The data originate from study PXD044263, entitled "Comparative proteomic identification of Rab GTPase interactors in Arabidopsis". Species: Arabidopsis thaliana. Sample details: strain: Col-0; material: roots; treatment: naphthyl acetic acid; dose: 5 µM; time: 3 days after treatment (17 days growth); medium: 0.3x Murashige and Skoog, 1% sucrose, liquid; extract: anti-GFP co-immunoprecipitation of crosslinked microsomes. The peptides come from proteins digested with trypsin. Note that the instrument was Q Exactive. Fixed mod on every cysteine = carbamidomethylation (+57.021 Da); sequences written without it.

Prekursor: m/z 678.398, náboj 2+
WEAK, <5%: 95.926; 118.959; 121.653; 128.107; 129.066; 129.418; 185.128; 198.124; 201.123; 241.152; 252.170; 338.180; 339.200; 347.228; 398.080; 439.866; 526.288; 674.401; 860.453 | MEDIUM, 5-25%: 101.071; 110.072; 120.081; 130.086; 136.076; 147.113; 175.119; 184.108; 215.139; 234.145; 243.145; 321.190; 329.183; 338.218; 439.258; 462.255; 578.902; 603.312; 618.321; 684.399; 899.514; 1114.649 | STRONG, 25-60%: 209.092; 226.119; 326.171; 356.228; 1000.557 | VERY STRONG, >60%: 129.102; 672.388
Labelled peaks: y(1) at 147.113, y(2) at 234.145, y(3) at 347.228, y(4) at 462.255, y(6) at 672.388, y(9) at 899.514, y(10) at 1000.557, b(2) at 243.145, b(3) at 356.228, b(7) at 684.399, y(1)-H2O at 129.102, y(1)-NH3 at 130.086, b(2)-NH3 at 226.119, b(3)-H2O at 338.218, b(3)-NH3 at 339.200, b(4)-H2O at 439.258, internal IS at 201.123, internal LT at 215.139, internal PLD at 326.171, internal LTGG at 329.183, internal PLDIS at 526.288
Candidates:
1. NKLTGGIPLDISK, 99%
Mods: none
Molecular formula: C60H106N16O19
Theoretical neutral mass: 1354.7820 Da
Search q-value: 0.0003
Measured neutral mass: 1354.781 Da
Stretches of unproven order: N1-K2, G5-I7, P8-L9